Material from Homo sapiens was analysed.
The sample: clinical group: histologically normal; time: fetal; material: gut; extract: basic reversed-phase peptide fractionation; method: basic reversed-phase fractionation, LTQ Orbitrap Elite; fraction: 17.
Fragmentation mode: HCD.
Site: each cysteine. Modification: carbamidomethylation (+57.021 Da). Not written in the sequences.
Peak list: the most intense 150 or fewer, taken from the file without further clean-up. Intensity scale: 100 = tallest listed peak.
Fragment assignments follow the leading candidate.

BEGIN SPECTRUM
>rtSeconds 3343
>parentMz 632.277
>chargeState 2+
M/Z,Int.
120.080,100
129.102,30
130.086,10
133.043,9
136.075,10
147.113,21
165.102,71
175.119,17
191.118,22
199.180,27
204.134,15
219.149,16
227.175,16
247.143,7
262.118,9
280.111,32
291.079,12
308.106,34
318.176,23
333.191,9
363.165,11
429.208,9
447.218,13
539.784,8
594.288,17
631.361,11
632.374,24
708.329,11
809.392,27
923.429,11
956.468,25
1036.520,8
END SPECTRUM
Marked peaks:
mz,ion
147.113,y1 +K
204.134,y2 +G
318.176,y3 +N
447.218,y4 +E
594.288,y5 +F
708.329,y6 +N
308.106,b2 +FC
129.102,y1-H2O
130.086,y1-NH3
429.208,y4-H2O
280.111,a2
262.118,internal-NF
363.165,internal-FTN
120.080,immonium F
133.043,immonium C(cam)
Potential peptides: {"FCFTNFENGK": "high"}
Modifications: only the fixed ones; Theoretical neutral mass: 1262.5390 Da; Share of listed intensity explained: 52%; Cleavages seen: 7 of 9; Protein's organism: Homo sapiens; Neutral mass: 1262.539 Da